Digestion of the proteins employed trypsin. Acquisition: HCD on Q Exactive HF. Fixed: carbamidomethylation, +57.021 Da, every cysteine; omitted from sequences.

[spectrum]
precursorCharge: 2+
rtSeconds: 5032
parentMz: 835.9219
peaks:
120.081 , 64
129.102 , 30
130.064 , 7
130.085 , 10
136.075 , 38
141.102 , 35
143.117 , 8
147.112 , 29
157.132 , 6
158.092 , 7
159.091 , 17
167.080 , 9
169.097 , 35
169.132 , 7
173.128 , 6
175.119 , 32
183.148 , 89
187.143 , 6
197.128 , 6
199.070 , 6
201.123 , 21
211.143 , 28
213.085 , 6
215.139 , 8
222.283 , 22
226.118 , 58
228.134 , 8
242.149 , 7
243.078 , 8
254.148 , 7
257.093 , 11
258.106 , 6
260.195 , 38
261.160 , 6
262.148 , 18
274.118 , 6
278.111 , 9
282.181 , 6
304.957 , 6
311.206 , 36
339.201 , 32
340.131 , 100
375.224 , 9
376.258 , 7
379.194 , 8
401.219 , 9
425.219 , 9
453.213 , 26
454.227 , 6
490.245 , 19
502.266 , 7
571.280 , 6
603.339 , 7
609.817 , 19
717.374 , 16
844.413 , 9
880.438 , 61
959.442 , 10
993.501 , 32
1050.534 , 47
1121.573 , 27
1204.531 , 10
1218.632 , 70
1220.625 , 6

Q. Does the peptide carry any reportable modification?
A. Yes, modified as follows: cyclisation to pyroglutamate on the N-terminus.

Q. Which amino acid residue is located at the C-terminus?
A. It is lysine (K).

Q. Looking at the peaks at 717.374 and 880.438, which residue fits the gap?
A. Difference 163.064, in line with tyrosine (Y) (residue mass 163.063).

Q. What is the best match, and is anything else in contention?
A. (pyro)-QMPLPAGIYNLDDLK 0.99

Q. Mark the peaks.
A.
mz,ion
129.10,y1-H2O
130.09,y1-NH3
136.08,immonium Y
147.11,y1
226.12,PAG internal
242.15,AGI internal
243.08,b2
260.20,y2
282.18,LPA internal
339.20,LPAG internal
340.13,b3
375.22,y3
425.22,a4
453.21,b4
490.25,y4
502.27,PAGIY internal
603.34,y5
609.82,y11^2
717.37,y6
880.44,y7
1050.53,y9
1121.57,y10
1218.63,y11

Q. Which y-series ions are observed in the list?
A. y1, y2, y3, y4, y5, y6, y7, y9, y10 and y11.

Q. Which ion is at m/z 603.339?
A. Peak m/z 603.339 -> y5: the last 5 residues (LDDLK), charge 1+.

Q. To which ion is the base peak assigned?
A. Peak m/z 340.131 -> b3: the first 3 residues (QMP), charge 1+.